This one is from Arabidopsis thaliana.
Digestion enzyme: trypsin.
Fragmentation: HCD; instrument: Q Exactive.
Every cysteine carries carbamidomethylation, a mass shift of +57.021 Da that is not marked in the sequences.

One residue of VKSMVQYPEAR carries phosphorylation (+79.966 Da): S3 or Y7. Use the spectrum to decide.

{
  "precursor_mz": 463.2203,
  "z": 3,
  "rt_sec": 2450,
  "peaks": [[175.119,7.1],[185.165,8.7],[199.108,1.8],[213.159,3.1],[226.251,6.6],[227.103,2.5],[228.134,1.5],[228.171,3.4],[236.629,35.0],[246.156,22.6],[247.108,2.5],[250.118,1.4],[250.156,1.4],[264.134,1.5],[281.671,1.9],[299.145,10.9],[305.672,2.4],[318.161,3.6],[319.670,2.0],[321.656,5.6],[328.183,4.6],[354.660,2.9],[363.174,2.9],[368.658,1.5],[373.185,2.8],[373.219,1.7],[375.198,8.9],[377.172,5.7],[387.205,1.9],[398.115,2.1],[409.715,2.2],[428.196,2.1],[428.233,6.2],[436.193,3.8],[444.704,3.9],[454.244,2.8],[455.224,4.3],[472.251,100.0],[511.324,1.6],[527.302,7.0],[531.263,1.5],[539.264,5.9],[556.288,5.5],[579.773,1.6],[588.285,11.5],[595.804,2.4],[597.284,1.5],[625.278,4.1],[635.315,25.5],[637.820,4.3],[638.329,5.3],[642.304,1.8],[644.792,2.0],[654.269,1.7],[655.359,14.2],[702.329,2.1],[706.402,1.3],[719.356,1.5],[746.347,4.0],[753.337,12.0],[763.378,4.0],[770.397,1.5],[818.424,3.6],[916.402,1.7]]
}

The observation of b6(2+) at 377.172, y5 at 635.315 and b6 at 753.337 is consistent with S3 and inconsistent with Y7. The position is S3, as in VKS(+79.97)MVQYPEAR.

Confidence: 99%
Identified fragments: [(175.119, "y1"), (246.156, "y2"), (375.198, "y3"), (472.251, "y4"), (236.629, "y4(2+)"), (635.315, "y5"), (318.161, "y5(2+)"), (763.378, "y6"), (644.792, "y10(2+)"), (228.171, "b2"), (625.278, "b5"), (753.337, "b6"), (377.172, "b6(2+)"), (916.402, "b7"), (454.244, "y4-18"), (455.224, "y4-17"), (746.347, "y6-17"), (373.185, "y6-18(2+)"), (595.804, "y10-98(2+)"), (428.233, "b4-98"), (527.302, "b5-98"), (655.359, "b6-98"), (328.183, "b6-98(2+)"), (368.658, "b6-17(2+)"), (818.424, "b7-98"), (409.715, "b7-98(2+)"), (597.284, "a5"), (199.108, "internal PE-28"), (227.103, "internal PE"), (228.134, "internal VQ"), (398.115, "internal S(+79.97)MV")]